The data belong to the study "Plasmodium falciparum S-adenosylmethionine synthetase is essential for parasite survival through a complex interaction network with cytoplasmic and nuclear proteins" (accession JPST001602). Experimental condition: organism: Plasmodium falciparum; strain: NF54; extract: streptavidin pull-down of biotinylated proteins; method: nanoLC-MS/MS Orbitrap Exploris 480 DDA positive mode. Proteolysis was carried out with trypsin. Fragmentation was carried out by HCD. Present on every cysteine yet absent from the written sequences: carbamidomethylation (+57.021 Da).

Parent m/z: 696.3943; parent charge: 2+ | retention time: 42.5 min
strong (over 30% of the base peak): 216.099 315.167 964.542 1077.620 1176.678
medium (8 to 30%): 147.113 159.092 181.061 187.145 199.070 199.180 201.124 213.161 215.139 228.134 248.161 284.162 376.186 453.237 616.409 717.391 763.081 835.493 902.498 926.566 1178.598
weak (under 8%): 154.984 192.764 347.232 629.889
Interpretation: SQVLEFLDIVTK (high)
Modifications: none
Calculated monoisotopic mass: 1390.7708 Da
Error: +2.3 ppm
Share of listed intensity explained: 65%
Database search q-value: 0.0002
Measured neutral mass: 1390.774 Da
Order not shown by the fragments: S1-Q2, F6-I9
Identified fragments: b2 = 216.10, b3 = 315.17, y9 = 1077.62, y10 = 1176.68, y8 = 964.54, y7 = 835.49, b2-NH3 = 199.07, int(FLD) = 376.19, y1 = 147.11, int(VT) = 201.12, int(VL) = 213.16, int(QV) = 228.13, y2 = 248.16, y3 = 347.23